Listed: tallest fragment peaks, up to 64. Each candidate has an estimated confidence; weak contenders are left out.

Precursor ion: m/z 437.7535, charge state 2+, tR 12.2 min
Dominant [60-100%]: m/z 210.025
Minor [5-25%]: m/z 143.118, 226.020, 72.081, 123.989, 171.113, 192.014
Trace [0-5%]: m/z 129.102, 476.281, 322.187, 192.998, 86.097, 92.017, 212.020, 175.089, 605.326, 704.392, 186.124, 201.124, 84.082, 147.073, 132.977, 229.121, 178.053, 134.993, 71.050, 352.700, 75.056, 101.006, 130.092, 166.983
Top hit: GIVEGSGKK, 90%
Molecular formula: C37H67N11O13; Monoisotopic mass: 873.4920 Da; Explained intensity: 25%; Source protein: Capsular polysaccharide biosynthesis protein Cps4E (cps4E, A0A0H2UNI5); Residues: 201-209; Order not fixed by the main ion series: G1-I2, G5-K9
Assignments:
  72.08 Imm-V
  84.08 Imm-K-NH3
  86.10 Imm-L/I
  129.10 y1-H2O
  143.12 a2
  171.11 b2
  352.70 y7 2+
  476.28 y5
  605.33 y6
  704.39 y7

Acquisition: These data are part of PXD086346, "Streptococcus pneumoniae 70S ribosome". The sample material stems from Streptococcus pneumoniae TIGR4. Peptides were produced with trypsin as the protease. The instrument used was Q Exactive HF.